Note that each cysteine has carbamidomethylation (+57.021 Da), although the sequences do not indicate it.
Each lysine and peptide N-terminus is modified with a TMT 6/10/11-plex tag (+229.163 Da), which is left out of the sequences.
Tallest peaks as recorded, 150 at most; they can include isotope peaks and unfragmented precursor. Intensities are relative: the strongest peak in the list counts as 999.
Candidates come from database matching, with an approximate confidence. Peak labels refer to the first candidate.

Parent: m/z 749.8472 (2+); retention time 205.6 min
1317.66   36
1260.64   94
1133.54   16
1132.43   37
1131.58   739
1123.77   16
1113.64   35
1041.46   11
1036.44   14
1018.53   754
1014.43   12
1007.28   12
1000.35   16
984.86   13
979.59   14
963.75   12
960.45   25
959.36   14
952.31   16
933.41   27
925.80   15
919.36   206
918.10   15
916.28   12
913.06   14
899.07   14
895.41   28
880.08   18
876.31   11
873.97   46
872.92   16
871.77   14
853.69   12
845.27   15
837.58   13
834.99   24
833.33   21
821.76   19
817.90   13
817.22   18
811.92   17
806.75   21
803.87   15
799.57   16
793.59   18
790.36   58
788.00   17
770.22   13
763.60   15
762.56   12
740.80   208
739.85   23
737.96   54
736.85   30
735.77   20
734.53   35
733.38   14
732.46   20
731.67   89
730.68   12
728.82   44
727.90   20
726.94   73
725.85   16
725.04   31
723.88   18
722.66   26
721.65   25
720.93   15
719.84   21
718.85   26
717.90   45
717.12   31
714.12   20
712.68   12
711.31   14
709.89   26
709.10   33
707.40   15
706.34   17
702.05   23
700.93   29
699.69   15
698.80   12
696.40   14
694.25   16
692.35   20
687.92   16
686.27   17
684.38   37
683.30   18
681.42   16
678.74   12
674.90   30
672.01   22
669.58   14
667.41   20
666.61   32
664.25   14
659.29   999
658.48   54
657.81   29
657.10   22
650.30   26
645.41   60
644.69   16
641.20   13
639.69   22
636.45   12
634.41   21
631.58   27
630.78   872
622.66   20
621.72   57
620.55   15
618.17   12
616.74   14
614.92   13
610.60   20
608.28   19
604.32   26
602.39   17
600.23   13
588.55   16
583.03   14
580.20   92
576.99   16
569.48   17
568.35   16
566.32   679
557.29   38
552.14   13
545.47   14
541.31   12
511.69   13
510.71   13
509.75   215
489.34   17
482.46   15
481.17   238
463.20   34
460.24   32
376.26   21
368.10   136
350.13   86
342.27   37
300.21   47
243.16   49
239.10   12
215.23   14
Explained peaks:
368.10,y3 +EGY
481.17,y4 +I
580.20,y5 +V
895.41,y7 +WE
460.24,b2 +DD
604.32,b4 +GS
790.36,b5 +W
919.36,b6 +E
1018.53,b7 +V
1131.58,b8 +I
1260.64,b9 +E
1317.66,b10 +G
350.13,y3-H2O
463.20,y4-H2O
740.80,p-H2O++
1132.43,b8 isotope
Best hit: DDGSWEVIEGY
Match confidence: 99%
PTMs: only the fixed ones | Elemental formula: C64[13C]4H96N13[15N]O24 | Precursor mass error: -1.9 ppm | Share of listed intensity explained: 33% | Bond coverage: 8 of 10 | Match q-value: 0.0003 | Specificity: one end was not made by the enzyme

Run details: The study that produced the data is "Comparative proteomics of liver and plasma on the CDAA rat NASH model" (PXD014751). Sampled organism(s): Rattus norvegicus. The protease here was trypsin. Recorded with CID fragmentation (instrument: Orbitrap Fusion Lumos). Low-resolution MS/MS; allow 0.5 m/z on fragment masses.